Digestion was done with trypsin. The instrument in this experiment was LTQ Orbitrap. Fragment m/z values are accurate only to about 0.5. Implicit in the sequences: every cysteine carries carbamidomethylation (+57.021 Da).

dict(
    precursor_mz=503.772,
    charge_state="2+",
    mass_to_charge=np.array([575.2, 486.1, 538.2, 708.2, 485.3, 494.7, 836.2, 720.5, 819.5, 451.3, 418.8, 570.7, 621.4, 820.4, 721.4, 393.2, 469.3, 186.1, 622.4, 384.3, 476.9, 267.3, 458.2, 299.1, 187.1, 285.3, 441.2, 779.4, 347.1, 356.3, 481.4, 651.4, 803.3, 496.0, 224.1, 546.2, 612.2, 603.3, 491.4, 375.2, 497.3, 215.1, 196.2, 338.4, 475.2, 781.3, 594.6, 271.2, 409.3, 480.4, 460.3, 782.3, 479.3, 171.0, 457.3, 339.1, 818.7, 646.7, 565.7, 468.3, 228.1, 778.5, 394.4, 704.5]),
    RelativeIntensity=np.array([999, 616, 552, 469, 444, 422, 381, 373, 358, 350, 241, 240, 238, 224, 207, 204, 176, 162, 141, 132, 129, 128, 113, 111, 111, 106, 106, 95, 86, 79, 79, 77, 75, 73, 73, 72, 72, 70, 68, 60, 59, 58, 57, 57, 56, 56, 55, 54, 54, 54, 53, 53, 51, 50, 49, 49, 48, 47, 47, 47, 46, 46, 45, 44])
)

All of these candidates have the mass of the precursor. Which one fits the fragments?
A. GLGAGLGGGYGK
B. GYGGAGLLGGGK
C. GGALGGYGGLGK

Result: A, GLGAGLGGGYGK.

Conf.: high
Fragment matches: y6 = 538.2 | y8 = 708.2 | precursor-18^2 = 494.7 | y10 = 836.2 | b6-18 = 451.3 | y10^2 = 418.8 | b6 = 469.3 | y2-18 = 186.1 | b4 = 299.1 | a6 = 441.2 | y9 = 779.4 | b5 = 356.3 | y7 = 651.4 | b10 = 803.3 | a4 = 271.2 | b2 = 171.0 | b3 = 228.1